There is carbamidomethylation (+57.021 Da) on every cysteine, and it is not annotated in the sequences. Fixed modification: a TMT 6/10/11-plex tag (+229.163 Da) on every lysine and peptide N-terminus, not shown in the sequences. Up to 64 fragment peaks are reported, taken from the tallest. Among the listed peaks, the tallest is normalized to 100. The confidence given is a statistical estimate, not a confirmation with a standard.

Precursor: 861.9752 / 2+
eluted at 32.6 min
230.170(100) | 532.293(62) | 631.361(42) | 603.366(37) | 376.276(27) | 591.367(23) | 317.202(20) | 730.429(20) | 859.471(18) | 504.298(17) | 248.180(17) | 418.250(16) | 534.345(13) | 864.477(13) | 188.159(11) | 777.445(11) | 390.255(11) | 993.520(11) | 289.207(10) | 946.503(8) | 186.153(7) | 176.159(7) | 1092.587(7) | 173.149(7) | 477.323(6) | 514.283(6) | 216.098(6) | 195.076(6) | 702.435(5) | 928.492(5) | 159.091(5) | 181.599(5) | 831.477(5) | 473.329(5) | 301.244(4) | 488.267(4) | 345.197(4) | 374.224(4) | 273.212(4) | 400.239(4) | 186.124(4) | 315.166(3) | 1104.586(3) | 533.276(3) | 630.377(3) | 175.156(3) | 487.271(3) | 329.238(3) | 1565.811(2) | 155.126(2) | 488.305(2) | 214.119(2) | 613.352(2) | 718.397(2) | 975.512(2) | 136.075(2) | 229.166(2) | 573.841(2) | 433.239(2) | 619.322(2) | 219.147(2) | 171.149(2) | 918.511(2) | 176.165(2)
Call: STNVVESWGGTK
P(correct): 99%
PTMs: only the fixed ones
Elemental formula: C70[13C]8H125N17[15N]2O24
Mass error: +0.3 ppm
Share of listed intensity explained: 81%
Cleavages seen: 11 of 11
Order taken from the database: none
Marked peaks: 159.091 [W immonium], 186.124 [NV-CO internal], 214.119 [NV internal], 216.098 [TN internal], 230.170 [cleaved tag], 289.207 [a1], 315.166 [TNV internal], 317.202 [b1], 376.276 [y1], 390.255 [a2], 400.239 [b2-H2O], 418.250 [b2], 477.323 [y2], 504.298 [a3], 514.283 [b3-H2O], 532.293 [b3], 534.345 [y3], 591.367 [y4], 603.366 [a4], 613.352 [b4-H2O], 631.361 [b4], 702.435 [a5], 730.429 [b5], 777.445 [y5], 831.477 [a6], 859.471 [b6], 864.477 [y6], 918.511 [a7], 928.492 [b7-H2O], 946.503 [b7], 975.512 [y7-H2O], 993.520 [y7], 1092.587 [y8]

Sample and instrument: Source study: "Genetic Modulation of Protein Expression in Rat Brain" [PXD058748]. The biological source of the sample is Rattus norvegicus. Recorded for this sample: material: whole brain. The digest was prepared with trypsin. Instrument: Orbitrap Fusion (fragmentation by HCD).